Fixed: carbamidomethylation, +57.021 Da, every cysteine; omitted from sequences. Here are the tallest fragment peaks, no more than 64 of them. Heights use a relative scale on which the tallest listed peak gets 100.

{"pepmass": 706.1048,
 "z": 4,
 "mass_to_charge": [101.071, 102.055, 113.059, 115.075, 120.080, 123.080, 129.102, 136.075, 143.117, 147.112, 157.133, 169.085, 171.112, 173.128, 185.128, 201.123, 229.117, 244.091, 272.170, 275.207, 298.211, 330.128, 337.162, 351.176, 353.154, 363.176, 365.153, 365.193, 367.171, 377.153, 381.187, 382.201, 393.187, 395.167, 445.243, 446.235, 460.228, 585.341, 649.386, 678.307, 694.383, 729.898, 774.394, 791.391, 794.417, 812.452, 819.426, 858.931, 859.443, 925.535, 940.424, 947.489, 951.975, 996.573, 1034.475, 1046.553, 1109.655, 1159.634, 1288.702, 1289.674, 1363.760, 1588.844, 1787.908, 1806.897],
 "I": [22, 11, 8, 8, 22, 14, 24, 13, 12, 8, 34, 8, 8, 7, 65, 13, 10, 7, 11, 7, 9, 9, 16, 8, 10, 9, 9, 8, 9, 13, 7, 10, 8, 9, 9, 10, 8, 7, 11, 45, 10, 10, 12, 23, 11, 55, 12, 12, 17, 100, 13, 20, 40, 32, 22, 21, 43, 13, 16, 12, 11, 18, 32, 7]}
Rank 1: M[Oxidation]SKTVDLQDAEEAVELVQYAYFKK - 0.99
PTMs: oxidation on M1
Calculated monoisotopic mass: 2820.3892 Da
Mass error: +0.3 ppm
Matched intensity: 39%
Bonds covered: 17 of 23
Precursor neutral mass: 2820.390 Da
Residues the ladder does not order: M1-K3, T4-D6, Y19-A20, Y21-F22
Fragment ions:
- 147.112: y1
- 275.207: y2
- 585.341: y4
- 819.426: y6
- 947.489: y7
- 1046.553: y8
- 1159.634: y9
- 1288.702: y10
- 694.383: y11^2
- 729.898: y12^2
- 794.417: y13^2
- 858.931: y14^2
- 1787.908: y15
- 951.975: y16^2
- 363.176: b3
- 678.307: b6
- 791.391: b7
- 460.228: b8^2
- 1034.475: b9
- 129.102: y1-H2O
- 330.128: internal AEE
- 101.071: imm Q
- 102.055: imm E
- 120.080: imm F
- 136.075: imm Y

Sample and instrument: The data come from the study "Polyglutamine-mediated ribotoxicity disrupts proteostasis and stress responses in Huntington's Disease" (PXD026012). The study covers Homo sapiens and Mus musculus. Experimental condition: method: HCD, Orbitrap MS/MS peak list (MaxQuant). Digestion protease: trypsin. Where isotope peaks gave a fragment's charge, it was converted to its singly charged m/z.